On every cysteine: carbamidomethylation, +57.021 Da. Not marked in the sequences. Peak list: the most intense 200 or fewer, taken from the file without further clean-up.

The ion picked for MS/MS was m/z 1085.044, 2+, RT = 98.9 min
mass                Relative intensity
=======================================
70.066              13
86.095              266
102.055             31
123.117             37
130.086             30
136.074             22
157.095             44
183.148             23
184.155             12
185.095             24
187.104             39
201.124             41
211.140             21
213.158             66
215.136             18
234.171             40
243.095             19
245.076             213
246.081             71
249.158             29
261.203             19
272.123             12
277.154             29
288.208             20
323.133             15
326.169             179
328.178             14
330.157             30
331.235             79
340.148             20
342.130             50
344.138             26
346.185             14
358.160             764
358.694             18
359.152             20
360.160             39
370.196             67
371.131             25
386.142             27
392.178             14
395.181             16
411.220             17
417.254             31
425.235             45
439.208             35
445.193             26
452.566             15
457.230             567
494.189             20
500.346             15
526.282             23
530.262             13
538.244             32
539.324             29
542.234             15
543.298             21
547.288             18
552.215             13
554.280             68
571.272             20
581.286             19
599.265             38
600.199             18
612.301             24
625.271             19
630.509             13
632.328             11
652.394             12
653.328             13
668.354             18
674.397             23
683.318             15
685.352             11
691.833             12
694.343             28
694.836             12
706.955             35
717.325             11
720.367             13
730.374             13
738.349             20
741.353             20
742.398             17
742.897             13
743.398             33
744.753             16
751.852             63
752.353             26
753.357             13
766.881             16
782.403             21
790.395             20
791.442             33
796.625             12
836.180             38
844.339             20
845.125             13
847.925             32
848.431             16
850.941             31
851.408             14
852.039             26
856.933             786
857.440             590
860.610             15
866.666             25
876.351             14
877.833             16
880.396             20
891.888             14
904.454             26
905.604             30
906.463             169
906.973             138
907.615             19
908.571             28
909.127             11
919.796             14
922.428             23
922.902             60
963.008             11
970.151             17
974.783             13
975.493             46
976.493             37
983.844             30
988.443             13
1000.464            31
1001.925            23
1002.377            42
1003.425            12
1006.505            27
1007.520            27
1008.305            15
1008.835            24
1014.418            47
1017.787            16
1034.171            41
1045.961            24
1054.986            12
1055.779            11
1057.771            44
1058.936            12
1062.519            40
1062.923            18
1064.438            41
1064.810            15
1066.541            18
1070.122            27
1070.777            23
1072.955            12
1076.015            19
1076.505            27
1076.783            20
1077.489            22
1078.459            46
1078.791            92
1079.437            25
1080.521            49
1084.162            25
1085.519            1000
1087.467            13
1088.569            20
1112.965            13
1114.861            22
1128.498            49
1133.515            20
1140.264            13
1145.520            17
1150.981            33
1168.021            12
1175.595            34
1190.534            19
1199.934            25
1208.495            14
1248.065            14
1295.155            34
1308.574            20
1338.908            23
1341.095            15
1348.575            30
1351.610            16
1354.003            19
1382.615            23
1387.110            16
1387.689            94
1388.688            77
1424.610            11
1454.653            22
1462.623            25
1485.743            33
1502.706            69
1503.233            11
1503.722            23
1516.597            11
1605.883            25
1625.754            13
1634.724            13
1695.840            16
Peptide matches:
* DEIVPIDPDSIADDTELALK (99%)
Modifications: none; Theoretical neutral mass: 2168.0736 Da; Matched intensity: 51%; Bonds covered: 12 of 19; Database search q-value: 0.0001; From protein: Glycosyl transferase (HFX_1581, I3R4X7); Location: 210-229; Order not shown by the fragments: D1-E2, P8-D9, T15-L17, A18-K20
Peak identities: y16 2+ (856.933), b3 (358.160), y16 2+ isotope (857.440), b4 (457.230), L/I immonium (86.095), b2 (245.076), internal PID (326.169), y17 2+ (906.463), y13 (1387.689), y3 (331.235), y13 isotope (1388.688), b2 isotope (246.081), y14 (1502.706), b5 (554.280), internal IV (213.158), y14 2+ (751.852), y9 (975.493), internal VPID (425.235), internal SI (201.124), internal PDSIAD (599.265), y9 isotope (976.493), b4-H2O (439.208), y11 (1175.595), internal PIDPD (538.244), y16-H2O 2+ (847.925), E immonium (102.055), y1-NH3 (130.086), y13 2+ (694.343), y14 2+ isotope (752.353), y8 (904.454), a5 (526.282), y14 isotope (1503.722), y6 (674.397), b7 (782.403), b3-H2O (340.148), y10 (1088.569), precursor-H2O 2+ (1076.015), y16-H2O 2+ isotope (848.431), y16-NH3 (1695.840), P immonium (70.066), y18 2+ (963.008), y13-H2O 2+ (685.352)

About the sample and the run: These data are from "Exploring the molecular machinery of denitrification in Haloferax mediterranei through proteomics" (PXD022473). Species sampled: Haloferax mediterranei ATCC 33500. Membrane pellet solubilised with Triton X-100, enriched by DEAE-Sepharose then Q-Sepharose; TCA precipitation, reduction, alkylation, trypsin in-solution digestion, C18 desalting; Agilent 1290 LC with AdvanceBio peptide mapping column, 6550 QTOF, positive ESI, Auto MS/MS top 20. Recorded for this sample: strain: R-4 (ATCC 33500); material: membrane fraction (detergent micelles); genotype: wild type; treatment: anaerobic with 50 mM nitrate (denitrifying); time: 6 days anaerobic incubation; medium: 20% salt water with 0.5% yeast extract; extract: Triton X-100 solubilised membrane proteins; method: reversed-phase peptide LC, positive ESI QTOF, Auto MS/MS. The enzyme used for digestion was trypsin. Fragmentation was done with CID.